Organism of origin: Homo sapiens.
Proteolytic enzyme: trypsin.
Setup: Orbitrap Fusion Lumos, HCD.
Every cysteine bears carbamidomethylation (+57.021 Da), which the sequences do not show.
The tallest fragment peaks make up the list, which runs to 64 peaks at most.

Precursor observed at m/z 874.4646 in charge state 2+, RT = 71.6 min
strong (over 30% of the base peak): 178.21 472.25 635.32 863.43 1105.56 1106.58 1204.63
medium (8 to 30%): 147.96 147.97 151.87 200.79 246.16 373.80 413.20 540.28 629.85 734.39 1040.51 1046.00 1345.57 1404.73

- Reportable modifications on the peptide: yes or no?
  Yes, specifically a diglycine remnant of ubiquitin on K7.

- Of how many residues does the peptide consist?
  Peptide length = 14 residues.

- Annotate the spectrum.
  y2 (246.16); y4 (472.25); y5 (635.32); y6 (734.39); y7 (863.43); y8 (1105.56); y9 (1204.63); y11 (1404.73); b4-H2O (413.20)

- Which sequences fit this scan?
  ELTSLVK[GG]EVYPEAR
Assignment confidence: 99%